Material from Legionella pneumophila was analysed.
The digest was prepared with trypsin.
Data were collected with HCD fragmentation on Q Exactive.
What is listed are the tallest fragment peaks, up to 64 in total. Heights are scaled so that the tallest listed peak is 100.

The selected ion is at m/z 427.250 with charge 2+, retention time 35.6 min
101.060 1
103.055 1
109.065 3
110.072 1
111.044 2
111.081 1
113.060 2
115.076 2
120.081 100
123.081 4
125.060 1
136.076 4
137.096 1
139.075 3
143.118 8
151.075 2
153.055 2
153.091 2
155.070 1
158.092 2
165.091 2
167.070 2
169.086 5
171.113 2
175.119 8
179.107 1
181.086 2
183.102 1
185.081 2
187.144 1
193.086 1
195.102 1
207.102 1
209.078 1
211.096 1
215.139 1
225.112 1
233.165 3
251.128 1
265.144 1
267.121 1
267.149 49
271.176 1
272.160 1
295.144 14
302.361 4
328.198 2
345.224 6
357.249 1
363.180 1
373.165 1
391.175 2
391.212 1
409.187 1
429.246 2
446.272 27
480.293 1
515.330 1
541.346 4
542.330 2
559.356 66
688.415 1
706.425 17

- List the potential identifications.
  {"FFLTGIR": "near certain"}

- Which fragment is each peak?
  175.119 [y1], 345.224 [y3], 446.272 [y4], 559.356 [y5], 706.425 [y6], 295.144 [b2], 158.092 [y1-NH3], 271.176 [y2-NH3], 328.198 [y3-NH3], 429.246 [y4-NH3], 541.346 [y5-H2O], 542.330 [y5-NH3], 688.415 [y6-H2O], 267.149 [a2], 143.118 [internal GI-CO], 171.113 [internal GI], 187.144 [internal LT-CO], 215.139 [internal LT], 272.160 [internal LTG], 120.081 [immonium F]

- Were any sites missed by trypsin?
  No missed sites.

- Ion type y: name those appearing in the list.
  y1, y3, y4, y5 and y6.

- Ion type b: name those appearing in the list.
  b2.